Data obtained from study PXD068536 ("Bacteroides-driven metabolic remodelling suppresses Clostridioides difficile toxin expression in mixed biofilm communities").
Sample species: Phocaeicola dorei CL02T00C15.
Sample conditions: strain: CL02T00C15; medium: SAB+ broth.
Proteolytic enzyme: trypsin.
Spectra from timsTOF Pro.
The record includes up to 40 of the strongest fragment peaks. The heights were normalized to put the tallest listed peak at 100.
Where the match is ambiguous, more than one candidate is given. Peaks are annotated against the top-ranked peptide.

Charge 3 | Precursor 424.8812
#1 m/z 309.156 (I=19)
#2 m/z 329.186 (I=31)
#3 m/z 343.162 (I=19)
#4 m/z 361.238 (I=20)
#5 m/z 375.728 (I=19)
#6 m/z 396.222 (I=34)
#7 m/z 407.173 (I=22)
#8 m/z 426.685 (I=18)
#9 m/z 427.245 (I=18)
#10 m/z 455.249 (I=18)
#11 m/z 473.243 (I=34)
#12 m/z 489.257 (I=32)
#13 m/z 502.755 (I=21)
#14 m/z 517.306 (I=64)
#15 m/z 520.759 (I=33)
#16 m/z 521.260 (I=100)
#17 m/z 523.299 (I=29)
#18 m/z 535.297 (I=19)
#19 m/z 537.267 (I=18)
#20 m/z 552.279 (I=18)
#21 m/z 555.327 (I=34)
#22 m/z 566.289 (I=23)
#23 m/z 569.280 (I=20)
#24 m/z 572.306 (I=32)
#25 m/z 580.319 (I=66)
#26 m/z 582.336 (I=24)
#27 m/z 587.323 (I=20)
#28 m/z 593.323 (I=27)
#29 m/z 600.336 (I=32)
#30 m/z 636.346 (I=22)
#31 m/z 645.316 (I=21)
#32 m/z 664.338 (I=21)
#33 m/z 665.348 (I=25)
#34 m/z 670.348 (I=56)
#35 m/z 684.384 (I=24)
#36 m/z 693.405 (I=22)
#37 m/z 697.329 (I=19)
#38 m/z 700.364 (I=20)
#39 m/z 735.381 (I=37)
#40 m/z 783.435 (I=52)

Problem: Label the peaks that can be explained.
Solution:
mz,ion
361.238,y3 +ITK
555.327,y5 +GH
670.348,y6 +D
783.435,y7 +L
343.162,b3 +DVQ
520.759,y9-H2O++
521.260,y9-NH3++

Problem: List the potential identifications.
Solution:
1. DVQM[Oxidation]LDGHITK: near certain, 99%

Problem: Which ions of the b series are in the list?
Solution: b3.